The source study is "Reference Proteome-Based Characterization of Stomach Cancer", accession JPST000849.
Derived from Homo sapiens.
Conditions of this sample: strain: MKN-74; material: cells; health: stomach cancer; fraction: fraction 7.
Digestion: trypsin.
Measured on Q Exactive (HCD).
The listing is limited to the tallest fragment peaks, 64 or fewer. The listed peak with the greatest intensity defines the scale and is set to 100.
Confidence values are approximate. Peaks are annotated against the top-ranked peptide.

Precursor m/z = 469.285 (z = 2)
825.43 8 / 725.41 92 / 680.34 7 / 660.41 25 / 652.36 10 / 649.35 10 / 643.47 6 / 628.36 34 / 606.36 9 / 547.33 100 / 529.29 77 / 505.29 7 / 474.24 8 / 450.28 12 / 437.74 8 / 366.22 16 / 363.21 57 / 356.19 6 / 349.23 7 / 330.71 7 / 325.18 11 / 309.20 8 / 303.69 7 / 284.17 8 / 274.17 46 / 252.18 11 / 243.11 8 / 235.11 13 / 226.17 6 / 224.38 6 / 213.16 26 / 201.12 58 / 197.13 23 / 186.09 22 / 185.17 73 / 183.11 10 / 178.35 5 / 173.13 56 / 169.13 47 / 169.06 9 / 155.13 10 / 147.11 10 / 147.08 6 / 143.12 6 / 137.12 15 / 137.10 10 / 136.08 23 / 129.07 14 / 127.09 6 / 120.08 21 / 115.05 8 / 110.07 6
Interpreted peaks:
mz,ion
136.08,imm Y
137.12,y1-18
155.13,y1
185.17,a2
213.16,b2
252.18,y2
309.20,y3
363.21,y7(2+)
366.22,y4
474.24,int PVYGG
529.29,y5
628.36,y6
725.41,y7
Best hit: VLPVYGGPK[Label:13C(6)15N(2)]
Assignment confidence: 0.99
Molecular formula: C39[13C]6H72N8[15N]2O11 | Calculated mass: 936.5524 Da | Backbone bonds with an ion: 7 of 8 | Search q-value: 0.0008 | Protein match: SR-related and CTD-associated factor 8 (SCAF8, Q9UPN6) | Precursor neutral mass: 936.555 Da